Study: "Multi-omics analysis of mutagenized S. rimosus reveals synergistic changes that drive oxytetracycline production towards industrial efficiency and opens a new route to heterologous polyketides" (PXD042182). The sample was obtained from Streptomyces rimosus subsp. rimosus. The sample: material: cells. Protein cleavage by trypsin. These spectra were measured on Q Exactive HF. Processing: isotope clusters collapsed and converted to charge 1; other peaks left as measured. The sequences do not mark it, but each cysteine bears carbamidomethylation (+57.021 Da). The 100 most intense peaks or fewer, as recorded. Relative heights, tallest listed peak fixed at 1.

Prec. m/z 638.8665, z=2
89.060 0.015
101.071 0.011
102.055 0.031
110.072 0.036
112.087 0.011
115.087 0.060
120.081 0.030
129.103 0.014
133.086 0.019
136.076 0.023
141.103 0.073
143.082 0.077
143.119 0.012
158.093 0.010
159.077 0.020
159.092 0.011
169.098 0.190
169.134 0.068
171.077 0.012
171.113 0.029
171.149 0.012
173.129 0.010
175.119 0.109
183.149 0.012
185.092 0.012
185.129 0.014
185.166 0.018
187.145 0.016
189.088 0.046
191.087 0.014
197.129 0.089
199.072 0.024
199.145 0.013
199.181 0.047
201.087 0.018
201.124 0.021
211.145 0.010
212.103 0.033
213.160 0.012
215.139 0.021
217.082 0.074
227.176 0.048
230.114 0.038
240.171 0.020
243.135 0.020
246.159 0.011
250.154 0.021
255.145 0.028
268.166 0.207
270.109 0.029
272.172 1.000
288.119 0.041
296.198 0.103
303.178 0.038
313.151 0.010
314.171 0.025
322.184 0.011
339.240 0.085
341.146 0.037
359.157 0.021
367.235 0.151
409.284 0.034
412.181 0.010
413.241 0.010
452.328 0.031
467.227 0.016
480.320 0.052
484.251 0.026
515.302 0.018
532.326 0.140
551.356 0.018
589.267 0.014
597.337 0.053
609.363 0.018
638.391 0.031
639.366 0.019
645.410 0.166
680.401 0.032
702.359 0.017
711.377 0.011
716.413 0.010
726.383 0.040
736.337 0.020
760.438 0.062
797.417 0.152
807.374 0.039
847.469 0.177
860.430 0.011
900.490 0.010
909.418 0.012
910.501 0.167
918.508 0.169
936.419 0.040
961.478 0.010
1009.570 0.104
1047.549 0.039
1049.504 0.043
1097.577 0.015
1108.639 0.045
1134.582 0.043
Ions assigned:
102.055: imm(E)
112.087: imm(R-NH3)
141.103: a2
158.093: y1-NH3
169.098: b2
169.134: int. PV-CO
171.149: int. VV-CO
175.119: y1
183.149: int. LP-CO
185.129: int. IA
185.166: int. VI-CO
197.129: int. PV
199.145: int. VV
201.087: int. AE
211.145: int. LP
213.160: int. VI
215.139: int. EL-CO
240.171: a3
243.135: int. EL
250.154: b3-H2O
255.145: y2-NH3
268.166: b3
272.172: y2
296.198: int. PVV
314.171: int. IAE
339.240: a4
367.235: b4
409.284: int. PVVI
413.241: int. VIAE
452.328: a5
467.227: y4-NH3
480.320: b5
484.251: y4
551.356: b6
597.337: y5
609.363: int. PVVIAE
680.401: b7
726.383: y6
797.417: y7
910.501: y8
1009.570: y9
1108.639: y10
Sequences that fit:
- APVVIAELPDPR (prob. 99%)
Share of listed intensity explained: 60% | Protein match: 4-aminobutyrate aminotransferase PuuE (puuE, A0ABY3ZBS2) | Location: 158-169 | Organism: Streptomyces rimosus | Observed mass: 1275.718 Da | Order not fixed by the main ion series: A1-P2, P9-D10